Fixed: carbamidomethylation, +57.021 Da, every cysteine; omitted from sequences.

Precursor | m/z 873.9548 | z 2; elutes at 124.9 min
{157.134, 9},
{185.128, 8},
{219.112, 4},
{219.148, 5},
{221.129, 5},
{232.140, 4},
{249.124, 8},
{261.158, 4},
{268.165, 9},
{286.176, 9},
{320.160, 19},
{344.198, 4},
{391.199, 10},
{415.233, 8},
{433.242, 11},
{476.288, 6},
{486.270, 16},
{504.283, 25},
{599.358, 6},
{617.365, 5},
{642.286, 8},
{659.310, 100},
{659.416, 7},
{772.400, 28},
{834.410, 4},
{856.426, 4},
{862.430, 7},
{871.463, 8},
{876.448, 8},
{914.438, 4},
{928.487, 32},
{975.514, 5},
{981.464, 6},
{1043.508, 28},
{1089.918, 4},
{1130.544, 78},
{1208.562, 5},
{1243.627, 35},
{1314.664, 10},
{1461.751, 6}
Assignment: AITFAISDGVIPSNEGR
Estimated probability: 0.75
Other possibilities: ALTFAISDGVIPSNEGR - 0.25
The sequence fits with Ile and with Leu.
Fragment ions (top candidate): 157.134 a2 | 185.128 b2 | 219.112 internal FA | 221.129 internal TF-CO | 232.140 y2 | 249.124 internal TF | 268.165 b3-H2O | 286.176 b3 | 320.160 internal TFA | 415.233 b4-H2O | 433.242 b4 | 476.288 a5 | 486.270 b5-H2O | 504.283 b5 | 599.358 b6-H2O | 617.365 b6 | 642.286 y6-NH3 | 659.310 y6 | 772.400 y7 | 871.463 y8 | 876.448 b9 | 928.487 y9 | 975.514 b10 | 1043.508 y10 | 1130.544 y11 | 1243.627 y12 | 1314.664 y13

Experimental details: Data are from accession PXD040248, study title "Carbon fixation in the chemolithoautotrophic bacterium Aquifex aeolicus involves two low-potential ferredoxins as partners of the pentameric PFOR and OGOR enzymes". The sample was taken from Aquifex aeolicus. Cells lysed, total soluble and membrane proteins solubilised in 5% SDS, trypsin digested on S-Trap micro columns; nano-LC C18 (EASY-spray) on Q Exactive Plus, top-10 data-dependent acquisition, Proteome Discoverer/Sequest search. The sample: strain: VF5; material: cells; medium: SME mineral medium with H2/CO2 and thiosulfate; time: late exponential phase; extract: soluble fraction. The proteins were cleaved with trypsin. Fragmentation was carried out by HCD.